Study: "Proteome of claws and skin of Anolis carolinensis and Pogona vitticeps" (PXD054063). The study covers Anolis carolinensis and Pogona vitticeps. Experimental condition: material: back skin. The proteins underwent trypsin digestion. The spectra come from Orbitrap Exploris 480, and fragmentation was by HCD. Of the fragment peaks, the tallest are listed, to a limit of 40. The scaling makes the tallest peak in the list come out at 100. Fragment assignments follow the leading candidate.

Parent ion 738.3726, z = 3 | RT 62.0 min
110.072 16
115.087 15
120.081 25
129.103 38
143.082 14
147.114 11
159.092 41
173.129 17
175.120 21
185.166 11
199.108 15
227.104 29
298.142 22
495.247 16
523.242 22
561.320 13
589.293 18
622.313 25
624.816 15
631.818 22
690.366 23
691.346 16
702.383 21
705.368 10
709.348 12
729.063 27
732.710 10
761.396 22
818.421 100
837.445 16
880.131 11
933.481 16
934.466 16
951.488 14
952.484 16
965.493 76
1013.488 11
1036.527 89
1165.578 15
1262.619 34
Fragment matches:
110.072  immonium H
115.087  a2
120.081  immonium F
143.082  b2
159.092  immonium W
175.120  y1
199.108  int PE-CO
227.104  int PE
298.142  int PEA
495.247  a5
523.242  b5
561.320  y4
589.293  b11 2+
622.313  b6
624.816  b12 2+
631.818  y11 2+
690.366  y5
691.346  b7-H2O
709.348  b7
732.710  parent-NH3 3+
761.396  y6
818.421  y7
837.445  b8
933.481  b9-H2O
934.466  b9-NH3
951.488  b9
952.484  b9 iso1
965.493  y8
1036.527  y9
1165.578  y10
1262.619  y11
Proposed sequence: AAWGHVSKNPEAFGAEC(cam)LIR
Match probability: 99%
Modified residues: carbamidomethylation on C17
Explained intensity: 84%
Protein: Hemoglobin subunit alpha-1-like (LOC110089136, A0ABM5F137)
Protein positions: 13-32
Organism: Pogona vitticeps
Neutral mass: 2212.096 Da